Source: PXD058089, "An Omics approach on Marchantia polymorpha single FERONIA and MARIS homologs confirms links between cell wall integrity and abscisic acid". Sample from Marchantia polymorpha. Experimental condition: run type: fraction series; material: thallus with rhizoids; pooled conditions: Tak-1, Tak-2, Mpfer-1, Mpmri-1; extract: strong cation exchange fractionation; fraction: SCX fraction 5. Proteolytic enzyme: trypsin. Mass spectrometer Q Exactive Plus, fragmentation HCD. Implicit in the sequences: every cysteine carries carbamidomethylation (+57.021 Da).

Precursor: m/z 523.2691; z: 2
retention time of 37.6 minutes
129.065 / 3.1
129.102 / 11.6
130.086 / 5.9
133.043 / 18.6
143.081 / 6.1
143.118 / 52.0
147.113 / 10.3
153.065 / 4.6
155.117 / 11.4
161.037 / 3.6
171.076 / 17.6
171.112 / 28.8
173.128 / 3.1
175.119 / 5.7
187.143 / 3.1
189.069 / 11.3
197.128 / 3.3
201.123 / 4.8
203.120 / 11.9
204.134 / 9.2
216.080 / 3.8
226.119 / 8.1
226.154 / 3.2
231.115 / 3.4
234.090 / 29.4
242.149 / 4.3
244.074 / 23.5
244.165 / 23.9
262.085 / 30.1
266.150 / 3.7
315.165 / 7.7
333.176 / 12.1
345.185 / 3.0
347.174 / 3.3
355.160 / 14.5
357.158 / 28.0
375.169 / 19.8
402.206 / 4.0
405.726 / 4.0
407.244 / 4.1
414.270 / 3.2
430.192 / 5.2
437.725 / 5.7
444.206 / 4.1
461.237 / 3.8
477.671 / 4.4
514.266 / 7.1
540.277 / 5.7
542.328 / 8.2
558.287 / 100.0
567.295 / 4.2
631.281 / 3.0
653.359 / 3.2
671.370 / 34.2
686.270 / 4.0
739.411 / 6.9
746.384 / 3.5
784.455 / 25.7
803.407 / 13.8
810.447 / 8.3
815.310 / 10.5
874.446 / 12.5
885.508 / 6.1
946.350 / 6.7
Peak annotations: y1-H2O+ at 129.10, y1-NH3+ at 130.09, a1+ at 133.04, y1+ at 147.11, y2+ at 204.13, internal PQ at 226.12, a2+ at 234.09, b2-H2O+ at 244.07, b2+ at 262.09, y3-H2O+ at 315.17, y3+ at 333.18, a3+ at 347.17, internal PQE at 355.16, b3-H2O+ at 357.16, b3+ at 375.17, y4-NH3+ at 444.21, y4+ at 461.24, precursor-H2O++ at 514.27, y5-H2O+ at 540.28, y5+ at 558.29, b5-H2O+ at 567.30, y6-H2O+ at 653.36, y6+ at 671.37, y7+ at 784.46, y8+ at 885.51
Proposed peptides:
1. CTILPQEGK	99%
Modified residues: only the fixed ones
Elemental formula: C44H76N12O15S
Calculated mass: 1044.5274 Da
Matched intensity: 57%
Backbone bonds with an ion: 8 of 8
Neutral mass: 1044.524 Da
Residues whose order the peaks leave open: none
Likely co-fragmented peptide: GIAGGM(ox)GAGLPK [z=2] - b2+ at 171.11, b3+ at 242.15, y2+ at 244.17, y4+ at 414.27, y6+ at 542.33, b8+ at 631.28, y8+ at 746.38, y9+ at 803.41, y10+ at 874.45